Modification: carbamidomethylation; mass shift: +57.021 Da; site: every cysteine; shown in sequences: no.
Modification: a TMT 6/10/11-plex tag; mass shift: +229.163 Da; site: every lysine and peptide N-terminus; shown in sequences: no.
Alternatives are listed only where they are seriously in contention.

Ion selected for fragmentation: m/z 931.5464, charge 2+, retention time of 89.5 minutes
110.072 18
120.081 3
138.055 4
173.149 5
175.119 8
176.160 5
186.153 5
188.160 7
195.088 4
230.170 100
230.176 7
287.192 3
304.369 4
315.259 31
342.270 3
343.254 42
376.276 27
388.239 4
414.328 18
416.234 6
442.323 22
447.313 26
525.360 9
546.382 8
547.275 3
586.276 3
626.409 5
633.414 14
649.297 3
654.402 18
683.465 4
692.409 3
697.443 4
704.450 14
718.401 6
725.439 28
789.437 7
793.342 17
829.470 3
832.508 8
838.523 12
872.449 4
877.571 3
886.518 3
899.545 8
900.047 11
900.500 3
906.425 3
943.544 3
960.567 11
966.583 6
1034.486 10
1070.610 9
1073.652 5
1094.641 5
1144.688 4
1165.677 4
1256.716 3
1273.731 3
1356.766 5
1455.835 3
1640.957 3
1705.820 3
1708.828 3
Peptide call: IVM(+15.99)EAIQQASVAK (confidence 99%)
Mods: oxidation on M3
Molecular formula: C76[13C]8H146N18[15N]2O24S
Monoisotopic mass: 1861.0749 Da
Precursor mass error: +1.8 ppm
Explained intensity: 72%
Bond coverage: 12 of 12
From protein: Polyribonucleotide nucleotidyltransferase 1, mitochondrial (PNPT1, Q8TCS8)
Position in protein: 570-582
Observed mass: 1861.078 Da
Residues whose order the peaks leave open: none
Annotation: 230.170 = cleaved tag, 315.259 = a1, 343.254 = b1, 376.276 = y1, 414.328 = a2, 442.323 = b2, 447.313 = y2, 525.360 = b3-64, 546.382 = y3, 633.414 = y4, 654.402 = b4-64, 704.450 = y5, 718.401 = b4, 725.439 = b5-64, 789.437 = b5, 832.508 = y6, 838.523 = b6-64, 899.545 = parent-64^2+, 900.047 = parent-64^2+ isotope, 943.544 = y7-17, 960.567 = y7, 966.583 = b7-64, 1073.652 = y8, 1094.641 = b8-64, 1144.688 = y9, 1165.677 = b9-64, 1273.731 = y10, 1356.766 = y11-64, 1455.835 = y12-64
Likely co-fragmented peptide: GEMMDLQHGSLFLR (2+), giving 175.119 = y1, 416.234 = b2, 547.275 = b3, 692.409 = y6, 793.342 = b5, 829.470 = y7, 906.425 = b6, 1034.486 = b7, 1070.610 = y9

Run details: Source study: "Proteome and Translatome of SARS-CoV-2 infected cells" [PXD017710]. Species sampled: Homo sapiens. Recorded for this sample: run type: fraction series; material: cells; fraction: 7. Digested with trypsin. Setup: Q Exactive HF, HCD.